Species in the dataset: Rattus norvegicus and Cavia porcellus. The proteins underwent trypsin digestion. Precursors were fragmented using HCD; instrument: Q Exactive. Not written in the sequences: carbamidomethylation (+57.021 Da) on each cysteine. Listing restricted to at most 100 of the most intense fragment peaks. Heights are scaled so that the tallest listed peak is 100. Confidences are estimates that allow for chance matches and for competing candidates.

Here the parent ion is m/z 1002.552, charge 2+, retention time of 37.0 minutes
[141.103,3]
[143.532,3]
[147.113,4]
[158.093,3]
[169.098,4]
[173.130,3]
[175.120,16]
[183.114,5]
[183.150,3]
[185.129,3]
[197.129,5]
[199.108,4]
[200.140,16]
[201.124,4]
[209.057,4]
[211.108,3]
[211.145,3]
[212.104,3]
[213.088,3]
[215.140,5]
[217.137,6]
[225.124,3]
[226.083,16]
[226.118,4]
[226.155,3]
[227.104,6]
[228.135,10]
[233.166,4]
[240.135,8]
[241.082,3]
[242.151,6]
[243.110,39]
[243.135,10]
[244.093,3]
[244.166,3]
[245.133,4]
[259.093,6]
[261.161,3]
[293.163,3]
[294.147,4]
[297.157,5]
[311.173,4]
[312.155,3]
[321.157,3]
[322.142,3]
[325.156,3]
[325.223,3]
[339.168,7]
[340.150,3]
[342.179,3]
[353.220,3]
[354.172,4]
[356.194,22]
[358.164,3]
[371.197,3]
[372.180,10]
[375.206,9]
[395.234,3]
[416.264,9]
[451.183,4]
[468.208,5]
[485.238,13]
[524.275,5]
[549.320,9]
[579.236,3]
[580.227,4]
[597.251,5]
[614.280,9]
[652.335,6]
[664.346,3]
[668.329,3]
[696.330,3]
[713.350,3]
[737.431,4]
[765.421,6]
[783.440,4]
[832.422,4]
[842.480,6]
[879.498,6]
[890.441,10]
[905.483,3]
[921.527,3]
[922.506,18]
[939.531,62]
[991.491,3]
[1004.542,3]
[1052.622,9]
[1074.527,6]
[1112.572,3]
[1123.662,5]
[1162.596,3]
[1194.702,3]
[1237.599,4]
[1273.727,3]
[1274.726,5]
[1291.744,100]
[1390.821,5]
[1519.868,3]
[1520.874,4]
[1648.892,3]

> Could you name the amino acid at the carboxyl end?
Arginine (R)

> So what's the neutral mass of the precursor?
Neutral mass: 2003.089 Da; formula: (m/z − 1.00728) × 2.

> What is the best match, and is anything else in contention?
NQLEEVPAALPPSLEQLR
Est. probability: 99%
Close rivals: none found

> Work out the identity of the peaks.
int(PA-28) (141.103), y1-17 (158.093), int(PA) (169.098), int(SL-28) (173.130), y1 (175.120), int(SL-18) (183.114), int(LP-28) (183.150), int(AL) (185.129), int(VP) (197.129), int(SL) (201.124), int(LP) (211.145), int(LE-28) (215.140), int(LE-18) (225.124), b2-17 (226.083), int(PAA) (240.135), int(EE-18) (241.082), int(QL) (242.151), b2 (243.110), int(LE) (243.135), int(EE) (259.093), b3-17 (339.168), int(EEV-18) (340.150), int(PAAL) (353.220), b3 (356.194), int(EEV) (358.164), int(QLE) (371.197), int(LEE) (372.180), int(LPPS) (395.234), y3 (416.264), b4-17 (468.208), b4 (485.238), int(PPSLE) (524.275), b5-17 (597.251), b5 (614.280), int(PPSLEQ) (652.335), b6-17 (696.330), b6 (713.350), y7 (842.480), y8-18 (921.527), y8-17 (922.506), y8 (939.531), y9 (1052.622), y10 (1123.662), y11 (1194.702), y12-18 (1273.727), y12-17 (1274.726), y12 (1291.744), y13 (1390.821), y14 (1519.868), y14 iso1 (1520.874), y15 (1648.892)

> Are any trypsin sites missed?
None.